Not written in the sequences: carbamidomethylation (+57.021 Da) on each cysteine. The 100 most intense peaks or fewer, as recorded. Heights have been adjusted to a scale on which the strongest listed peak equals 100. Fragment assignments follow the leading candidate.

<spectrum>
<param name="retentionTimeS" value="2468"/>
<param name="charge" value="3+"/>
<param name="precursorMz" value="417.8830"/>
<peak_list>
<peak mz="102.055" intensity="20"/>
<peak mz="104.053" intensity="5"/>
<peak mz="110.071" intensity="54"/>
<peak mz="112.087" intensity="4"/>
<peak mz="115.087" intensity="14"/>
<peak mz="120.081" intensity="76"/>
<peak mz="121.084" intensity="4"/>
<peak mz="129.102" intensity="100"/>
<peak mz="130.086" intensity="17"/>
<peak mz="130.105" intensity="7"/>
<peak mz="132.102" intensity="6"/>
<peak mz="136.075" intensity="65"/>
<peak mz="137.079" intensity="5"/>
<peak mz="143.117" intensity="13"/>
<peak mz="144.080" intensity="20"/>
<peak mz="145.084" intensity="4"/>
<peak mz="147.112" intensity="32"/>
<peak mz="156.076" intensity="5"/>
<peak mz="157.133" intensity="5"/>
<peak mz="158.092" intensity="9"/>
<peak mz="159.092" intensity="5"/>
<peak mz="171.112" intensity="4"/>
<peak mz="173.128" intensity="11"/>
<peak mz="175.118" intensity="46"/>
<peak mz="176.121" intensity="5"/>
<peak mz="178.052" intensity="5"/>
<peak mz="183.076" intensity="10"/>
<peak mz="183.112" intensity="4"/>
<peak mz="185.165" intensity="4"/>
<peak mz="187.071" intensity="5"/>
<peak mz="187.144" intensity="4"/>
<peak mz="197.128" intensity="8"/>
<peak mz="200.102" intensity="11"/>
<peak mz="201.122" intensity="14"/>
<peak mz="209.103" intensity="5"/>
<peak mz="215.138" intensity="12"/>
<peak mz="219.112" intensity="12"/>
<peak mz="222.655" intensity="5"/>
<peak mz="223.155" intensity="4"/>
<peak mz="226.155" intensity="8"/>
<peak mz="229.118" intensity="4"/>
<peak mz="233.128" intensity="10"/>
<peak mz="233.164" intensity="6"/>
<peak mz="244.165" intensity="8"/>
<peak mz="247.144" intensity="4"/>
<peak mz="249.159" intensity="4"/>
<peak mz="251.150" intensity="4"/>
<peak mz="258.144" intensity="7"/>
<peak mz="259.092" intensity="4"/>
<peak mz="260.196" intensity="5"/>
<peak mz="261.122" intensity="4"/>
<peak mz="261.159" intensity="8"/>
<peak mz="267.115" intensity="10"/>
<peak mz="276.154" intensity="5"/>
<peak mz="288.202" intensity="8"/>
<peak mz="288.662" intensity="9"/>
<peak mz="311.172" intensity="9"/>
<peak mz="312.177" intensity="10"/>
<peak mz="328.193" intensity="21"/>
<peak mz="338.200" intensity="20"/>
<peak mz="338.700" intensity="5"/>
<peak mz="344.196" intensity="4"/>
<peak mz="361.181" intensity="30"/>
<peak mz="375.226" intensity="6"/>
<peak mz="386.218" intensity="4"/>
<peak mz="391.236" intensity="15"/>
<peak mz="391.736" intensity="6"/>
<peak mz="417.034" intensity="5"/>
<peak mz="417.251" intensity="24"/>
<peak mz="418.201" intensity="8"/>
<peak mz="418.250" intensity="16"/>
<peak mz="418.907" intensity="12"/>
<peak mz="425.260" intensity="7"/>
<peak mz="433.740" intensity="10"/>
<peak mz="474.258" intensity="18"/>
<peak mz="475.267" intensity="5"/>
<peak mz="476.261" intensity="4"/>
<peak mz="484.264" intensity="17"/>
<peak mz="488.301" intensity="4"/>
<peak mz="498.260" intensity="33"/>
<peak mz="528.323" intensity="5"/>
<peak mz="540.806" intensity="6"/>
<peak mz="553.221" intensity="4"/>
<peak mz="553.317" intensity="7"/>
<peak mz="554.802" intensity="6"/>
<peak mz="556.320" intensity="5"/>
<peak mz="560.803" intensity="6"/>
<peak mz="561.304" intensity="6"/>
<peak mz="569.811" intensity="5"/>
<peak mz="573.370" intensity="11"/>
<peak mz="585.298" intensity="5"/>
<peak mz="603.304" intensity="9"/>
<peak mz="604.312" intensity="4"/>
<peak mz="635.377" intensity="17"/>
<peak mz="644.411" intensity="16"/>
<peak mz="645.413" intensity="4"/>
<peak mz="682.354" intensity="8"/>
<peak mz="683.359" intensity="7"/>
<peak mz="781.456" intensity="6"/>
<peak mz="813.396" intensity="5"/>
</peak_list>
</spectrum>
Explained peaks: 175.12 [y1 +R] | 312.18 [y2 +H] | 425.26 [y3 +L] | 553.32 [y4 +Q] | 682.35 [y5 +E] | 813.40 [y6 +M] | 158.09 [y1-NH3] | 102.06 [E immonium] | 104.05 [M immonium] | 110.07 [H immonium] | 112.09 [R-NH3 immonium] | 120.08 [F immonium] | 136.08 [Y immonium] | 121.08 [F immonium 13C] | 137.08 [Y immonium 13C] | 176.12 [y1 13C]
Rank 1: FKYMEQLHR
Confidence in the match: secure, 99%
Calculated monoisotopic mass: 1250.6230 Da; Backbone bonds with an ion: 6 of 8; Protein match: Ubiquitin carboxyl-terminal hydrolase 46 (USP46, P62068); Residues: 258-266; Taxon: Homo sapiens; Order taken from the database: F1-Y3

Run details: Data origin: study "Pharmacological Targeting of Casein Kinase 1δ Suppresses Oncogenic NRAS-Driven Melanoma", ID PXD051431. The sample analysed here came from Homo sapiens. The proteins had been digested by trypsin. Tandem mass spectra were obtained on Q Exactive by means of HCD fragmentation.